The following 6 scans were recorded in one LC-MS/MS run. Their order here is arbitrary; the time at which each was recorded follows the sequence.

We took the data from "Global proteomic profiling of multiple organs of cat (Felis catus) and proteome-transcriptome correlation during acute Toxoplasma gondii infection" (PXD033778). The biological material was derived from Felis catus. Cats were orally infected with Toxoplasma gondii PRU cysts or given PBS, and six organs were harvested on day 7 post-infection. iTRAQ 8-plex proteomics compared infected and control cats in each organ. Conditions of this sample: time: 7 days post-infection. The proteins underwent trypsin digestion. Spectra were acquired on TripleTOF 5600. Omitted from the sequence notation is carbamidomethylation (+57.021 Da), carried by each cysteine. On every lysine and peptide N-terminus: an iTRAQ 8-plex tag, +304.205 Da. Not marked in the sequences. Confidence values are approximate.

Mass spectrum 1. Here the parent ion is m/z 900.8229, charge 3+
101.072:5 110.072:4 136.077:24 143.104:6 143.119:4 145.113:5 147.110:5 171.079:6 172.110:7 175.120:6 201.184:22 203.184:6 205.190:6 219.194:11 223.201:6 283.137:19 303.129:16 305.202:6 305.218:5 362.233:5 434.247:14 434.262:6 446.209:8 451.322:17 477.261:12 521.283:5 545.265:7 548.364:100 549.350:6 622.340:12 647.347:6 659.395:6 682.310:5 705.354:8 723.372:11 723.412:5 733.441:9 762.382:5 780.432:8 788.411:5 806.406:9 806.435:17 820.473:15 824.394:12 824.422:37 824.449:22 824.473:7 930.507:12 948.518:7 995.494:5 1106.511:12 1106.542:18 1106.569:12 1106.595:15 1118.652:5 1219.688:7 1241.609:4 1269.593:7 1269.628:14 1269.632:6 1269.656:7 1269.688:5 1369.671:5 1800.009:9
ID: ESTTTPGQYVLTGLQSGQPK
Confidence in the match: confident
Competing matches: none found
Explained peaks:
ion	m/z
immonium Q	101.072
immonium Y	136.077
PGQ internal	283.137
b1	434.262
y1	451.322
b2	521.283
PGQYV internal	545.265
y2	548.364
b3	622.340
y3-NH3	659.395
b4-H2O	705.354
b4	723.372
y4	733.441
b5-H2O	806.406
y5	820.473
b5	824.422
y15-NH3++	930.507
y6	948.518
b8	1106.569
y8	1118.652
y9	1219.688
b9	1269.628
Retention time: 34.9 min

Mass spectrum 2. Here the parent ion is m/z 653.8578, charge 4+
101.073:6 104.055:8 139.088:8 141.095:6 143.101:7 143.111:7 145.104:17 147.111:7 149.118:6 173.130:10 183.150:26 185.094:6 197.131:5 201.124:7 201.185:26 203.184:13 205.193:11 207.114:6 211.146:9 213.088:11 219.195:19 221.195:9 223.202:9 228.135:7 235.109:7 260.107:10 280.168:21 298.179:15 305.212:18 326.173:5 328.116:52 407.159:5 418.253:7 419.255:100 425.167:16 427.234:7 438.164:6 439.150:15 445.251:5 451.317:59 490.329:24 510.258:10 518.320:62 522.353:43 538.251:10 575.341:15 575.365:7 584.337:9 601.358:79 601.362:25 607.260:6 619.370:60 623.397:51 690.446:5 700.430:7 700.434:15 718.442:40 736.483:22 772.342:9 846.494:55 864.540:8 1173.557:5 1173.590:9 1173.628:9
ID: NVTVQPDDPISFMQLTAK
Confidence in the match: confident
Competing matches: none found
Explained peaks:
ion	m/z
immonium M	104.055
VT internal	201.124
PD internal	213.088
VQ internal	228.135
MQ internal	260.107
whole tag	305.212
b1	419.255
PDDP internal	425.167
y1	451.317
a2	490.329
b2	518.320
y2	522.353
PDDPI internal	538.251
b3-H2O	601.362
b3	619.370
y3	623.397
a4	690.446
b4-H2O	700.430
b4	718.442
y4	736.483
b5	846.494
y5	864.540
b8	1173.590
Retention time: 45.2 min

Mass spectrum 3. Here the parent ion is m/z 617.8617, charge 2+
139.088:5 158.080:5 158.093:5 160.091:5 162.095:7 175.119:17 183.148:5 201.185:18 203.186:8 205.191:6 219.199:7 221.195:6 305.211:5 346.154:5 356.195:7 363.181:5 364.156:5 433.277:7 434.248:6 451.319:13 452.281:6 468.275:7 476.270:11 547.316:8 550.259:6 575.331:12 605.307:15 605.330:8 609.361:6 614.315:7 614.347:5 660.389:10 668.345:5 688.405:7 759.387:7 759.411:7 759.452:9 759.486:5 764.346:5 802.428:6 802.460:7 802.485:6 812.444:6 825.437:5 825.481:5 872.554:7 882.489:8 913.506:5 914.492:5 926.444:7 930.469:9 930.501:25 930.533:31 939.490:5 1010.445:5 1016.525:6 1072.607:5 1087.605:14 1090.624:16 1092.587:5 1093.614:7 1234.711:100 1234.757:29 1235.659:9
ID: QNLVIMGR
Confidence in the match: confident
Competing matches: none found
Explained peaks:
ion	m/z
y1-NH3	158.093
y1	175.119
whole tag	305.211
y3-NH3	346.154
y3	363.181
b1	433.277
y4	476.270
b2	547.316
y5	575.331
p-NH3++	609.361
b3	660.389
y6	688.405
b4	759.452
y7	802.460
b5	872.554
Retention time: 26.5 min

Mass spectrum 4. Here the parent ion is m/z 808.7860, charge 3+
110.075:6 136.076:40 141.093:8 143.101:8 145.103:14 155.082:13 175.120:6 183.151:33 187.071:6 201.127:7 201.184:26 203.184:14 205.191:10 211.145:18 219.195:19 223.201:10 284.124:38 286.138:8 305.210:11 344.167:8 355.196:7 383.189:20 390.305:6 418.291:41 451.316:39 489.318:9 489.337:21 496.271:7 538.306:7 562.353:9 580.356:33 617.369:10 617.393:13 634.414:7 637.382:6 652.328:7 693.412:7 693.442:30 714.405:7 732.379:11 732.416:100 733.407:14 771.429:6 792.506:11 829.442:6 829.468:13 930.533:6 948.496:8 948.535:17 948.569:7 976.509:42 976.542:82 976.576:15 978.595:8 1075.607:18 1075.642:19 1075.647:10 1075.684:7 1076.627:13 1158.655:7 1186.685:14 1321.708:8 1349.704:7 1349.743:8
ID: LAQDPFPLYPGEVLEK
Confidence in the match: confident
Competing matches: none found
Explained peaks:
ion	m/z
immonium Y	136.076
PG internal	155.082
GE internal	187.071
PL internal	211.145
PGE internal	284.124
GEV internal	286.138
whole tag	305.210
PGEV internal	383.189
a1	390.305
b1	418.291
y1	451.316
b2	489.337
y2-H2O	562.353
y2	580.356
b3	617.393
y3	693.442
b4-H2O	714.405
b4	732.416
y4	792.506
b5	829.468
b6	976.542
y6	978.595
y7	1075.642
b8	1186.685
b9	1349.743
Retention time: 47.3 min

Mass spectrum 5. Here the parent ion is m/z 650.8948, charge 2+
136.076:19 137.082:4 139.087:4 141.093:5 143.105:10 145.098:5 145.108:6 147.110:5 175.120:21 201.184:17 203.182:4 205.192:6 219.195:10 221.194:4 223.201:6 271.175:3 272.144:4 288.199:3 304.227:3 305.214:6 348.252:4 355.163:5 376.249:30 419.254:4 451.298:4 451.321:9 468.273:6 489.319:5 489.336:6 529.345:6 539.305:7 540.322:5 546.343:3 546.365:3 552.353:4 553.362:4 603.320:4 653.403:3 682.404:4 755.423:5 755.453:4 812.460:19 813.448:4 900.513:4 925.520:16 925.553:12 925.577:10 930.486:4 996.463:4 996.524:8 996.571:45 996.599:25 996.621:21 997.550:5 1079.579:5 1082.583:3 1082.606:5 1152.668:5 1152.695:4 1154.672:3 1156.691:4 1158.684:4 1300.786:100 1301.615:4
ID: ALGPEQLLR
Confidence in the match: confident
Competing matches: none found
Explained peaks:
ion	m/z
y1	175.120
y2-NH3	271.175
y2	288.199
whole tag	305.214
a1	348.252
PEQ internal	355.163
b1	376.249
b2	489.336
y4	529.345
b3	546.365
y6	755.453
y7	812.460
b6	900.513
y8	925.553
b7-NH3	996.571
Retention time: 31.9 min

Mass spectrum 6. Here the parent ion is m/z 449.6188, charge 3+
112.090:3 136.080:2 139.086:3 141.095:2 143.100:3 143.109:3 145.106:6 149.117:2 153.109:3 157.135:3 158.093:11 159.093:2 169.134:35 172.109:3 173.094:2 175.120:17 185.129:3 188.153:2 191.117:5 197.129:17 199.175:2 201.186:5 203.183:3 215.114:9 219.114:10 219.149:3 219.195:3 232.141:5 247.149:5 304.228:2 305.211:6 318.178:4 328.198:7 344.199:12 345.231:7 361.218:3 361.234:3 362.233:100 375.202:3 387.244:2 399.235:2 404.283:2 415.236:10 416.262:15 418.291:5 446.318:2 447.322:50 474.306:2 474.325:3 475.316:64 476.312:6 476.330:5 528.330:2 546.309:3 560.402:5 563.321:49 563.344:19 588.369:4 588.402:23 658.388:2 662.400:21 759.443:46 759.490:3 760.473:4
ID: GLIPVFALGR
Confidence in the match: confident
Competing matches: none found
Explained peaks:
ion	m/z
AL-CO internal	157.135
y1-NH3	158.093
PV-CO internal	169.134
y1	175.120
AL internal	185.129
FA-CO internal	191.117
PV internal	197.129
y2-NH3	215.114
FA internal	219.114
y2	232.141
whole tag	305.211
y3-NH3	328.198
PVF internal	344.199
y3	345.231
b1	362.233
y4-NH3	399.235
PVFA internal	415.236
y4	416.262
a2	447.322
b2	475.316
y5-NH3	546.309
a3	560.402
y5	563.321
b3	588.402
y6	662.400
y7	759.443
Retention time: 45.8 min